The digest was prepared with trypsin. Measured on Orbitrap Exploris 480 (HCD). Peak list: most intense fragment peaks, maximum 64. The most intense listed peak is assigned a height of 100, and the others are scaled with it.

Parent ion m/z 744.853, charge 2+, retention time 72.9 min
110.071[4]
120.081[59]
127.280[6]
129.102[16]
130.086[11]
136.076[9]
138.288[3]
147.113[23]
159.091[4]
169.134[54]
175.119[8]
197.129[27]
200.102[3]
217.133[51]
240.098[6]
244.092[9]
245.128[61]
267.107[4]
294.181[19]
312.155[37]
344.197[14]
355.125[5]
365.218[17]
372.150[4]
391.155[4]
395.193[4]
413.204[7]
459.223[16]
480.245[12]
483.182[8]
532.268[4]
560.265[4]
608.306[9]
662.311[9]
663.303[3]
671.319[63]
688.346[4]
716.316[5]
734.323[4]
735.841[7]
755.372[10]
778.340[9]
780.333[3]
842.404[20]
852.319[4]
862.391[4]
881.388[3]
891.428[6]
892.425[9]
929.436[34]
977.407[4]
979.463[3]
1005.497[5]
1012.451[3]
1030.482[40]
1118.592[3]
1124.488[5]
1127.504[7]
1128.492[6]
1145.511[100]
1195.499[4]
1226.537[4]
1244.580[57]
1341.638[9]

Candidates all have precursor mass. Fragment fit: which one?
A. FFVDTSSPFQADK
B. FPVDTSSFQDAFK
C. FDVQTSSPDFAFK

B.

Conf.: firm
Peak labels:
- Imm-F, 120.081
- y1-H2O+, 129.102
- y1-NH3+, 130.086
- y1+, 147.113
- int(PV-CO), 169.134
- int(PV), 197.129
- a2+, 217.133
- int(QD), 244.092
- b2+, 245.128
- y2+, 294.181
- int(PVD), 312.155
- b3+, 344.197
- y3+, 365.218
- int(PVDT), 413.204
- b4+, 459.223
- y4+, 480.245
- y5+, 608.306
- y12-H2O++, 662.311
- y12++, 671.319
- y6+, 755.372
- y7+, 842.404
- y8+, 929.436
- y9+, 1030.482
- b10+, 1124.488
- y10-H2O+, 1127.504
- y10-NH3+, 1128.492
- y10+, 1145.511
- y11+, 1244.580
- y12+, 1341.638